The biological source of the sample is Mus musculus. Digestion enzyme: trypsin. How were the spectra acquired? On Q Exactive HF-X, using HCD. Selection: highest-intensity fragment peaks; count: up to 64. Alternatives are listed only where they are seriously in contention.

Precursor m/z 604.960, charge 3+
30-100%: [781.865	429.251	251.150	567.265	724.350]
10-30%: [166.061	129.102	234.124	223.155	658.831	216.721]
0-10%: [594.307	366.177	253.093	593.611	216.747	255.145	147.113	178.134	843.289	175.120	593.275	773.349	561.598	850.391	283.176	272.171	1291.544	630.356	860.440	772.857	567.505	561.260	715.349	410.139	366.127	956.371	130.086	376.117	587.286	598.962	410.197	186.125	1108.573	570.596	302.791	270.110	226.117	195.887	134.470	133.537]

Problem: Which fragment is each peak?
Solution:
y1	175.120
y2	272.171
y3 2+	186.125
y6	630.356
y8 2+	429.251
y12 2+	594.307
y13 2+	658.831
y14 2+	724.350
y15 2+	781.865
y16 2+	850.391
y16 3+	567.265
b2	251.150
b3	366.177
b9	956.371
y2-NH3	255.145
y14-H2O 2+	715.349
y15-H2O 2+	772.857
y15-NH3 2+	773.349
a2	223.155
HD internal	253.093
DME internal	376.117

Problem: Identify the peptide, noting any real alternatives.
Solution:
1. LHDMEASGDARATSVPR (0.99)